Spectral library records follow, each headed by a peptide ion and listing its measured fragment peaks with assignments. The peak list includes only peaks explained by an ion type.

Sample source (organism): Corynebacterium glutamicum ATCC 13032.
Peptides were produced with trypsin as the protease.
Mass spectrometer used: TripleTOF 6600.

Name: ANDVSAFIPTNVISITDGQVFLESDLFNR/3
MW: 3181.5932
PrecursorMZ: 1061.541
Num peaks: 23
120.081 47 imm F
175.120 23 y1
186.090 28 b2
230.079 21 int(ND)
261.160 25 int(FI)
295.142 22 int(PTN-H2O)
301.114 64 b3
306.147 18 int(SAF)
313.150 55 int(PTN)
412.220 60 int(PTNV)
436.227 24 y3
525.306 33 int(PTNVI)
532.297 17 y4-NH3
549.313 100 y4
664.342 21 y5
751.366 41 y6
880.419 44 y7
993.500 33 y8
1140.564 83 y9
1239.637 28 y10
1424.713 62 y12
1539.762 19 y13
1640.793 26 y14
ID confidence: 99%

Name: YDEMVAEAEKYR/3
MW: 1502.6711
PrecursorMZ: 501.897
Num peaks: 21
136.076 100 imm Y
175.119 22 y1
201.086 10 int(AE)
217.083 14 int(DE-CO)
245.077 38 int(DE)
251.106 10 a2
272.125 5 int(AEA)
330.126 4 int(EAE)
338.182 11 y2
376.115 7 int(DEM)
449.257 7 y3-NH3
466.275 22 y3
577.311 5 y4-H2O
595.322 13 y4
649.325 7 y5-NH3
666.354 41 y5
795.394 28 y6
849.409 6 y7-NH3
866.435 54 y7
965.503 22 y8
1096.538 4 y9
ID confidence: 99%